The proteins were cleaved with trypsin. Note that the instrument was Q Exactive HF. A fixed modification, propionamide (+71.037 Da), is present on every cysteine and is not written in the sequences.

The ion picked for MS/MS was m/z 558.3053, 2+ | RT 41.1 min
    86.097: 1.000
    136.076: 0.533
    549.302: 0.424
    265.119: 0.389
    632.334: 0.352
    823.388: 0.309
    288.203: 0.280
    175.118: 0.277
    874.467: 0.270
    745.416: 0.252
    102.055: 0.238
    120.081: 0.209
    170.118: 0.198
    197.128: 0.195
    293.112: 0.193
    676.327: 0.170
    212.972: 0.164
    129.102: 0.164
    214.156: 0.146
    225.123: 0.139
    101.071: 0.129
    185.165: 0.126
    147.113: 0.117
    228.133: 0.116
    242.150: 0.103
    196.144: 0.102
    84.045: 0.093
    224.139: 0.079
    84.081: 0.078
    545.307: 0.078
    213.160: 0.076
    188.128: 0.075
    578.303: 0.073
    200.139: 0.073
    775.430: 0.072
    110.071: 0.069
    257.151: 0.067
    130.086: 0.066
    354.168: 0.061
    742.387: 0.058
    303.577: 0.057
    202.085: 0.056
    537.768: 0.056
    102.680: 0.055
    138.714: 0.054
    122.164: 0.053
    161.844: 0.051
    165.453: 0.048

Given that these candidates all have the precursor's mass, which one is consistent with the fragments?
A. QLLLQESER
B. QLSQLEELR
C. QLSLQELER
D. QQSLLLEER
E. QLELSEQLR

The peptide is QLELSEQLR (E). b and y ions matched to peaks: 3 for A, 4 for B, 3 for C, 1 for D and 7 for E.

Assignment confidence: 99%
Fragment assignments: 175.118 is y1+; 288.203 is y2+; 545.307 is y4+; 632.334 is y5+; 745.416 is y6+; 874.467 is y7+; 242.150 is b2+; 224.139 is b2-H2O+; 225.123 is b2-NH3+; 354.168 is b3-NH3+; 101.071 is a1+; 214.156 is a2+; 549.302 is parent-H2O++; 84.045 is immonium E-H2O; 86.097 is immonium L/I; 102.055 is immonium E